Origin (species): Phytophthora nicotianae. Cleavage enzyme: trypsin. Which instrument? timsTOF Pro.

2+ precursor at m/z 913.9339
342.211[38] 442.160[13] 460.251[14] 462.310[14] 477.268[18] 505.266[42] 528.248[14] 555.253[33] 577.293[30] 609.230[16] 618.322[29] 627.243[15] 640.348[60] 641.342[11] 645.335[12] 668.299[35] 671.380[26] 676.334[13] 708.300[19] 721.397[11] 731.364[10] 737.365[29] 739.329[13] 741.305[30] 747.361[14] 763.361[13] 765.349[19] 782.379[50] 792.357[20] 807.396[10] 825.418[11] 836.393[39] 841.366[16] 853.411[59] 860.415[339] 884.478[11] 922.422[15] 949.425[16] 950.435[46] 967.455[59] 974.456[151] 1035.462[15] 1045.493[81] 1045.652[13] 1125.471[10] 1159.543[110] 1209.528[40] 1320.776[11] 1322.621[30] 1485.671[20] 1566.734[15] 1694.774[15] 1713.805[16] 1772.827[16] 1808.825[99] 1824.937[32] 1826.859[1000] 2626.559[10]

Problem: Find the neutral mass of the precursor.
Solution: M = (m/z − 1.00728) × 2 = 1825.853 Da.

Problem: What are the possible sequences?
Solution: LLDYYNANPDADSLSR
How sure: confident, 99%

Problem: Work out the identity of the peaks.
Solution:
- 442.160: internal DYY
- 505.266: b4
- 577.293: y5
- 763.361: y7
- 765.349: b6-NH3
- 782.379: b6
- 825.418: a7
- 836.393: b7-NH3
- 853.411: b7
- 860.415: y8
- 950.435: b8-NH3
- 967.455: b8
- 974.456: y9
- 1045.493: y10
- 1159.543: y11
- 1322.621: y12
- 1485.671: y13
- 1713.805: y15
- 1826.859: precursor

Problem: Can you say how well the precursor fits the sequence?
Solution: Calc. m/z 913.9314, error +2.7 ppm.

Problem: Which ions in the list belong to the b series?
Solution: b4, b6, b7 and b8.